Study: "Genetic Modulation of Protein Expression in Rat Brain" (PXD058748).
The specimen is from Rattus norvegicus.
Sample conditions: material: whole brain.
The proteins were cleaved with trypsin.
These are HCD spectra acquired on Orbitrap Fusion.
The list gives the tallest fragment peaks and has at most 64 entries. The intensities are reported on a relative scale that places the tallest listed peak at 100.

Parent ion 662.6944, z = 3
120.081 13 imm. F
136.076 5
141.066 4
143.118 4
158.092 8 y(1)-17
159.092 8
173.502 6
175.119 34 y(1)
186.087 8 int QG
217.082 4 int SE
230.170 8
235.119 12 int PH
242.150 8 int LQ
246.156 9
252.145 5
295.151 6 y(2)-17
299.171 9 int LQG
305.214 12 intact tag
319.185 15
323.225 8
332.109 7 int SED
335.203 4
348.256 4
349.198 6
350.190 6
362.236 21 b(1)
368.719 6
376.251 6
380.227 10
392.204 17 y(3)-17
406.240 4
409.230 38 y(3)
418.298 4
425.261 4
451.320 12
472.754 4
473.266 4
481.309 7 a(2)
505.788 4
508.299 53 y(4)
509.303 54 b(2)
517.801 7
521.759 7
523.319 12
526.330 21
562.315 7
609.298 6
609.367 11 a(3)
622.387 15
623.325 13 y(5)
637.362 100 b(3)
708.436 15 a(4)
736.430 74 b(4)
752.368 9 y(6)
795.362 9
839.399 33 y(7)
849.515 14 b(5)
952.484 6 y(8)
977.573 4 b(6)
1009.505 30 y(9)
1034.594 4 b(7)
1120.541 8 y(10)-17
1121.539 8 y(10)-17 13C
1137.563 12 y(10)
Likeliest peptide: (tmtpro)-GFQVLQGISEDVPHR
Reliability: secure
Modifications: a TMTpro tag on the N-terminus
Chemical formula: C82[13C]7H141N23[15N]2O26
Monoisotopic mass: 1985.0655 Da
Intensity explained: 73%
Protein's organism: Rattus norvegicus
Precursor neutral mass: 1985.061 Da
Order taken from the database: P13-H14